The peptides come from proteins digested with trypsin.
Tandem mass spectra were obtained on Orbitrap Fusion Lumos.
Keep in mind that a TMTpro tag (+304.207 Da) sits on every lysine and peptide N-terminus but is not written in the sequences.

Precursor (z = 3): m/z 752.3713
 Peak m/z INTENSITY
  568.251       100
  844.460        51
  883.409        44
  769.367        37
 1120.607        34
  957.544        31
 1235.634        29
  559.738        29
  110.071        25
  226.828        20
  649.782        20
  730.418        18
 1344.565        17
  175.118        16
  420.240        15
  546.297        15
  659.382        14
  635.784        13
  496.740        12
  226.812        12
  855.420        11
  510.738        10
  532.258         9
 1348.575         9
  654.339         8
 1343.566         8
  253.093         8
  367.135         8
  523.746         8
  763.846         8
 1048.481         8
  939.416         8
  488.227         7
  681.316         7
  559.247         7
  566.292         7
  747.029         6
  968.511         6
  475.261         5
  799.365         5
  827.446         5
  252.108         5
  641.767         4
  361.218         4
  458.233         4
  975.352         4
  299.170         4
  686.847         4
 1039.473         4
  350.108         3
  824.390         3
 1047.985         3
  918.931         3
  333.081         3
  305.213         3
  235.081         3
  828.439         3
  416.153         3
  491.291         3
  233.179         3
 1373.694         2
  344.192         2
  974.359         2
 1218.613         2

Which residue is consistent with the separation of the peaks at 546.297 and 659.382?
Gap of 113.085 observed, consistent with residue mass 113.084 for leucine or isoleucine (L/I).

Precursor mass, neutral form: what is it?
Result 2254.092 Da; calc: (m/z − 1.00728) × 3.

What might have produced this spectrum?
DYADNHDYINALANSVR, probability 0.99

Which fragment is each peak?
* 568.251 = b7 2+
* 844.460 = y8
* 883.409 = b5
* 769.367 = b4
* 1120.607 = y10
* 957.544 = y9
* 1235.634 = y11
* 559.738 = b7-NH3 2+
* 110.071 = Imm-H
* 649.782 = b8 2+
* 730.418 = y7
* 175.118 = y1
* 420.240 = b1
* 546.297 = y5
* 659.382 = y6
* 510.738 = b6 2+
* 654.339 = b3
* 253.093 = int(HD)
* 367.135 = int(DNH)
* 559.247 = b7-H2O 2+
* 475.261 = y4
* 252.108 = int(NH)
* 361.218 = y3
* 458.233 = y4-NH3
* 299.170 = int(INA)
* 686.847 = y12 2+
* 305.213 = whole tag
* 416.153 = int(HDY)
* 344.192 = y3-NH3
* 1218.613 = y11-NH3

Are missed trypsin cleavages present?
There are none.